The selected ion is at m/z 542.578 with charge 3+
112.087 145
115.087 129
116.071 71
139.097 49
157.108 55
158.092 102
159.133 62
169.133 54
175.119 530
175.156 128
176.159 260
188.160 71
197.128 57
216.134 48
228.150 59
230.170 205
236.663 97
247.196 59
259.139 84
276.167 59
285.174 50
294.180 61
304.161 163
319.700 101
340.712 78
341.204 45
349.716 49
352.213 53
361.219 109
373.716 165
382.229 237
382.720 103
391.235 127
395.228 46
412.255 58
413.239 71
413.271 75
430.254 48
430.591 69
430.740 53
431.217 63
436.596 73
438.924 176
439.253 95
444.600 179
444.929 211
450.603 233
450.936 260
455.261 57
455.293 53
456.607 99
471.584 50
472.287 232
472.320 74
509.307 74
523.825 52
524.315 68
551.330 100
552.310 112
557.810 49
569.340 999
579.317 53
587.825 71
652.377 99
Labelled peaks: 112.087 = immonium R-NH3; 157.108 = y(1)-H2O; 158.092 = y(1)-NH3; 175.119 = y(1); 228.150 = b(2)-H3PO4 2+; 230.170 = intact tag; 259.139 = y(2)-NH3; 276.167 = y(2); 285.174 = y(5) 2+; 294.180 = internal PPV; 395.228 = internal PPVT; 455.261 = y(4)-NH3; 455.293 = b(2)-H3PO4; 472.287 = y(4); 551.330 = y(5)-H2O; 552.310 = y(5)-NH3; 569.340 = y(5); 652.377 = y(6)-H3PO4
Candidate: (tmt)-S(ph)RS(ph)RT(ph)PPVTR (near certain)
Mods: a TMT 6/10/11-plex tag on the N-terminus, phosphorylation on S1, phosphorylation on S3 and phosphorylation on T5
Calculated mass: 1624.7092 Da
Matched intensity: 40%
Cleavages seen: 4 of 9
Protein's organism: Homo sapiens

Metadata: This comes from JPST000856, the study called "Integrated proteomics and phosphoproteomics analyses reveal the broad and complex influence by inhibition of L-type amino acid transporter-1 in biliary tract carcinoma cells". Sample species: Homo sapiens. Sample details: strain: KKU-100; material: biliary tract cancer cells; extract: IMAC phosphopeptide enrichment. Protease for the digest: trypsin. Spectra from Q Exactive.